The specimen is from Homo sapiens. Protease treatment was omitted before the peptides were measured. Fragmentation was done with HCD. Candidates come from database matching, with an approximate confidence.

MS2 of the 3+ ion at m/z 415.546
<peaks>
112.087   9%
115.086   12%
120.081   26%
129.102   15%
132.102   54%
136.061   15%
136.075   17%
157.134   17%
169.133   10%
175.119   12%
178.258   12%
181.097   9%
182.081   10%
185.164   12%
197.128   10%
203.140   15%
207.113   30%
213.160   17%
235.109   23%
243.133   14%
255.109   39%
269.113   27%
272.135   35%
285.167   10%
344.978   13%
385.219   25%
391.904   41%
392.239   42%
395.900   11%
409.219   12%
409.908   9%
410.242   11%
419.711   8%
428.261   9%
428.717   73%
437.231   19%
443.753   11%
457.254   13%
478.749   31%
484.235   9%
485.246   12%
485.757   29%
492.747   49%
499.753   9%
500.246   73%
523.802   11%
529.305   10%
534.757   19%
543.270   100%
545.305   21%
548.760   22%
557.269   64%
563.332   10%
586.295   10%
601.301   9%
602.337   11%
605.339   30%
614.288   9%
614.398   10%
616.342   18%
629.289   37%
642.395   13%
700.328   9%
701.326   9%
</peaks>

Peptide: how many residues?
Peptide length = 10 residues.

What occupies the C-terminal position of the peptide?
Leucine or isoleucine, written L/I.

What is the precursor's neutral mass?
M = (m/z − 1.00728) × 3 = 1243.616 Da.

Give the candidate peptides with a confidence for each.
DRIDEARQEL
Probability correct: 0.99

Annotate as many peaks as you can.
112.09 -> R-NH3 immonium, 132.10 -> y1, 243.13 -> y2-H2O, 255.11 -> b2-NH3, 272.14 -> b2, 385.22 -> b3, 419.71 -> b7-H2O++, 428.72 -> b7++, 484.24 -> b8-NH3++, 485.25 -> EARQ internal, 492.75 -> b8++, 500.25 -> b4, 545.31 -> y4, 548.76 -> b9-NH3++, 557.27 -> b9++, 616.34 -> y5, 629.29 -> b5, 700.33 -> b6

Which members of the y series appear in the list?
y1, y4 and y5.

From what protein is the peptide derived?
ADP-ribosylation factor 6 (ARF6, P62330), residues 94 to 103.

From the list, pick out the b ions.
b2, b3, b4, b5, b6, b7, b8 and b9.